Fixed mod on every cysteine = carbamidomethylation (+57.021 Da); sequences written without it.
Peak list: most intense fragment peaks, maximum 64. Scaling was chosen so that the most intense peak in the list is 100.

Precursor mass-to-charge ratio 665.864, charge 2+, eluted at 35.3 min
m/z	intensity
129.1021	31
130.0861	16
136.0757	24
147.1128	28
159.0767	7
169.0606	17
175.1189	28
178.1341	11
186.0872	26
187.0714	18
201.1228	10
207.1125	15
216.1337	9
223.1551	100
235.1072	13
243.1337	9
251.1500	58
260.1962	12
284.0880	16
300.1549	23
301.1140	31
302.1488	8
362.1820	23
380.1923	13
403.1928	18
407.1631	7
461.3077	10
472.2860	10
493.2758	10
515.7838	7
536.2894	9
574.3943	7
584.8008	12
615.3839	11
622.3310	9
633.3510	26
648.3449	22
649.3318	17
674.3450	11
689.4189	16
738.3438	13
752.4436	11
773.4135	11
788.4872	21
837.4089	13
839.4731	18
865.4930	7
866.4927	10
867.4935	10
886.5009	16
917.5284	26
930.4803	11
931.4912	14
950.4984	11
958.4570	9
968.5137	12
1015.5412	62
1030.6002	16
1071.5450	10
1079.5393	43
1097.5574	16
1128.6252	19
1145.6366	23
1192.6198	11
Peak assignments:
y1+ +K 147.1128
y4+ +SKV 461.3077
y5+ +I 574.3943
y6+ +D 689.4189
y7+ +V 788.4872
y8+ +E 917.5284
y10+ +DL 1145.6366
b2+ +GQ 186.0872
b3+ +D 301.1140
y1-H2O+ 129.1021
y1-NH3+ 130.0861
b2-NH3+ 169.0606
b3-NH3+ 284.0880
Leading candidate: GQDLEVDISKVK (confidence 0.99)
Molecular formula: C57H99N15O21; Calculated mass: 1329.7140 Da; Matched intensity: 23%; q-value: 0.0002; Observed mass: 1329.713 Da; Residues the ladder does not order: G1-Q2, S9-V11
Likely co-fragmented peptide: HIELVSDIM(ox)TR [z=2] - y1+ 175.1189, b2+ 251.1500, b3+ 380.1923, b4+ 493.2758, y4+ 536.2894, y6+ 738.3438, y7+ 837.4089, y8+ 950.4984, y9+ 1079.5393, y10+ 1192.6198

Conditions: The sample: organism: Metallosphaera javensis and Candidatus Micrarchaeota ARM-1; material: whole cells; treatment: co-culture with symbiont ARM-1. Enzymatic digestion was performed using trypsin. MS/MS on Orbitrap Exploris 480, fragmentation by HCD.